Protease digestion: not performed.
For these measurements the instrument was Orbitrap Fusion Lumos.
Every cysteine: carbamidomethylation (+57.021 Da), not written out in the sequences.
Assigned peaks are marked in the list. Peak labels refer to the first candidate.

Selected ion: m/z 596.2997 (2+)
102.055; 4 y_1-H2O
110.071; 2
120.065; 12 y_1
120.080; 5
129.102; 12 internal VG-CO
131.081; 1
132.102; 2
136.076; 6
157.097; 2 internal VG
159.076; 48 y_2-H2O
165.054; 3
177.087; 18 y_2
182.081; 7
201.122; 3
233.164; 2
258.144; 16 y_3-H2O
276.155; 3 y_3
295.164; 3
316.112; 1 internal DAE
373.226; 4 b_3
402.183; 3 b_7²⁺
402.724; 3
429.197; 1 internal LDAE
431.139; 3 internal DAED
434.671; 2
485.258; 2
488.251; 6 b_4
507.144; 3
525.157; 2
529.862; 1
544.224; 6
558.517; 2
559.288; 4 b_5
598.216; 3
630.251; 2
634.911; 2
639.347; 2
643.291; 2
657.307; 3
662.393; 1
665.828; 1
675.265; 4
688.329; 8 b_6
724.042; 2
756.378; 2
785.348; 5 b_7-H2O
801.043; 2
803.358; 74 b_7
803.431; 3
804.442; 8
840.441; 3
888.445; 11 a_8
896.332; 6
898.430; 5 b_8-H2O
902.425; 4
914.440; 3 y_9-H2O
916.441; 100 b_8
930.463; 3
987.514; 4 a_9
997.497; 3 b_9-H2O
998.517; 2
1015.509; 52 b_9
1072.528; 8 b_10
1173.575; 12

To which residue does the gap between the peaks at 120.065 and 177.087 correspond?
The gap is 57.022, which matches glycine (G), residue mass 57.021.

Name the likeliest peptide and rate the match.
KMLDAEDIVGT
Match probability: 99%

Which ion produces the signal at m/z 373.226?
For m/z 373.226, the assignment is b_3: the first 3 residues (KML), charge 1+.

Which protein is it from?
Alpha-actinin-1 (ACTN1, P12814, Homo sapiens), residues 220 to 230.

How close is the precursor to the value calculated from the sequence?
The calculated m/z comes out at 596.2999, for an error of -0.4 ppm.

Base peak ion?
m/z 916.441 is identified as b_8, representing the first 8 residues (KMLDAEDI), charge 1+.